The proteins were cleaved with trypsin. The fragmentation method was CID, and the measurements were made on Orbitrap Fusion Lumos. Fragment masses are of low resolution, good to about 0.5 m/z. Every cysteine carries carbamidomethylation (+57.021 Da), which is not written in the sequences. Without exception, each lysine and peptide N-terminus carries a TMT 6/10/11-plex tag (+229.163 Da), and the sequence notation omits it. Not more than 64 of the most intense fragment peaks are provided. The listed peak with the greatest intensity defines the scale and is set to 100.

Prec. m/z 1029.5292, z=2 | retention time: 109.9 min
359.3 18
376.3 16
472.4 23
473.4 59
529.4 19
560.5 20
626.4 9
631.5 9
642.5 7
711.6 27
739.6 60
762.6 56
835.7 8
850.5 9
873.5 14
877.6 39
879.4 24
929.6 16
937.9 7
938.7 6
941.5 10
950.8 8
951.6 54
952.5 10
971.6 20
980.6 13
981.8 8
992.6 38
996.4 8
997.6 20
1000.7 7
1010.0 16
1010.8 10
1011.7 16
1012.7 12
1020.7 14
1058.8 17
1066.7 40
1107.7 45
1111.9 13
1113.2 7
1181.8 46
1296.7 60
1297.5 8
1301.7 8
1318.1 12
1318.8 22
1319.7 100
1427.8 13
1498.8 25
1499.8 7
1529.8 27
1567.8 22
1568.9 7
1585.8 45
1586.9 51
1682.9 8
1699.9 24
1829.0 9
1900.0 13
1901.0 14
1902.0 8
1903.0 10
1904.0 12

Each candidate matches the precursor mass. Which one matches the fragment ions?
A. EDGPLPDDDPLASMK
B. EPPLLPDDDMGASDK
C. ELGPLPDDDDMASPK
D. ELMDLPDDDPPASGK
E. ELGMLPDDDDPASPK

C: ELGPLPDDDDMASPK. Series b and y, matched ions: 6 for A, 7 for B, 26 for C, 7 for D and 15 for E.

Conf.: 99%
Peak identities:
ion	m/z
b(1)	359.3
y(1)	376.3
b(2)	472.4
y(2)	473.4
b(3)	529.4
y(3)	560.5
b(4)	626.4
y(4)	631.5
a(5)	711.6
b(5)	739.6
y(5)	762.6
y(14)++	850.5
y(6)	877.6
b(7)	951.6
b(7) iso1	952.5
y(7)	992.6
precursor-H2O++	1020.7
b(8)	1066.7
y(8)	1107.7
b(9)	1181.8
b(10)	1296.7
b(10) iso1	1297.5
y(10)-H2O	1301.7
y(10)	1319.7
b(11)	1427.8
b(12)	1498.8
b(12) iso1	1499.8
y(12)	1529.8
b(13)-H2O	1567.8
b(13)	1585.8
y(13)	1586.9
y(14)	1699.9